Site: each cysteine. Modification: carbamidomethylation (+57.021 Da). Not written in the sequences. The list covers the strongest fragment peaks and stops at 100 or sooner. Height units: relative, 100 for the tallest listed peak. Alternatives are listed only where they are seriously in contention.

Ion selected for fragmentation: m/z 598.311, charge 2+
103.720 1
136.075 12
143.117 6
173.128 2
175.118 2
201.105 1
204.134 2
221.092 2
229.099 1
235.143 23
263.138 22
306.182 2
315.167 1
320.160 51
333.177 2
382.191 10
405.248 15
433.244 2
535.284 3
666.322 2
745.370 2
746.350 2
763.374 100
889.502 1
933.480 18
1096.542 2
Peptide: VYGIPMSTATR (confident)
Formula: C52H86N14O16S
Bond coverage: 7 of 10
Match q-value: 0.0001
Precursor neutral mass: 1194.607 Da
Order not fixed by the main ion series: S7-T10
Matched peaks:
136.075 Y immonium
175.118 y1+
201.105 int. PM-CO
221.092 int. YG
229.099 int. PM
235.143 a2+
263.138 b2+
320.160 b3+
382.191 y7++
405.248 a4+
433.244 b4+
535.284 y5+
666.322 y6+
745.370 y7-H2O+
746.350 y7-NH3+
763.374 y7+
933.480 y9+
1096.542 y10+

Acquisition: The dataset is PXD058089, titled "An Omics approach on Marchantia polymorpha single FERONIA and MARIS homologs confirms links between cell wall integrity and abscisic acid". The analysed material came from Marchantia polymorpha. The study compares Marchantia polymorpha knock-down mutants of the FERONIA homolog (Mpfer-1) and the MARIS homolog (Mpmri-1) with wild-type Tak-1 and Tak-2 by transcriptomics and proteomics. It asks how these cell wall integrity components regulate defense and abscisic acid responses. Conditions of this sample: run type: fraction series; material: thallus with rhizoids; pooled conditions: Tak-1, Tak-2, Mpfer-1, Mpmri-1; extract: strong cation exchange fractionation; fraction: SCX fraction 7. Protein digestion was performed with trypsin. Setup: Q Exactive Plus, HCD.